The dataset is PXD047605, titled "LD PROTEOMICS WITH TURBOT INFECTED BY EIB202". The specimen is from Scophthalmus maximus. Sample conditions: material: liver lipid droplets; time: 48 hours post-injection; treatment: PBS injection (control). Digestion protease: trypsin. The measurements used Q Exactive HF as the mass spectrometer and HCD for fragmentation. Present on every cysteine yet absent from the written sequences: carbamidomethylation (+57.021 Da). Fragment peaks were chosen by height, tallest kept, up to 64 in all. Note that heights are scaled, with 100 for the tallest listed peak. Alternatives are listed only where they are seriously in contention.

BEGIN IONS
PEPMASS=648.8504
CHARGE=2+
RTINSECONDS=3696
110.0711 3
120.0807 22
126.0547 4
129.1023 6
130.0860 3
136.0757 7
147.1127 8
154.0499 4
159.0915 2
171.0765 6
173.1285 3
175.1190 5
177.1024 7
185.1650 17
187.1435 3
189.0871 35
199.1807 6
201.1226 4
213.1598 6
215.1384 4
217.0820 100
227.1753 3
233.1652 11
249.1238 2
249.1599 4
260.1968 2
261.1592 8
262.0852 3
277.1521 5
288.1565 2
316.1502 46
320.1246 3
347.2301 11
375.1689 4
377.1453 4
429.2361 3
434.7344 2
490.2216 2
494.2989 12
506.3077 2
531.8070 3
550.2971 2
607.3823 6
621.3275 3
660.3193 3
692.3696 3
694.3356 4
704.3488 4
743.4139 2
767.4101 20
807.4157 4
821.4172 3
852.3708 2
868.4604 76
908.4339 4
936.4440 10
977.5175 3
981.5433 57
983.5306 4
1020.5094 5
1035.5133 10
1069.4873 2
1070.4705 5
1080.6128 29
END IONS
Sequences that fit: {"SEVITCIFSLK": "99%"}
PTMs: only the fixed ones | Chemical formula: C58H97N13O18S | Cleavages seen: 9 of 10 | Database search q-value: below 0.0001 | Order not shown by the fragments: S1-E2
Explained peaks: {"y_1": 147.11, "y_2": 260.20, "y_3": 347.23, "y_4": 494.30, "y_5": 607.38, "y_6": 767.41, "y_7": 868.46, "y_7++": 434.73, "y_8": 981.54, "y_9": 1080.61, "b_2": 217.08, "b_3": 316.15, "b_4": 429.24, "y_1-H2O": 129.10, "y_1-NH3": 130.09, "y_9-H2O++": 531.81, "a_2": 189.09, "a_3": 288.16, "internal SL-CO": 173.13, "internal VI-CO": 185.17, "internal IT-CO": 187.14, "internal SL": 201.12, "internal VI": 213.16, "internal IT": 215.14, "internal IF-CO": 233.17, "internal IF": 261.16, "internal TC": 262.09, "internal ITC": 375.17, "imm F": 120.08}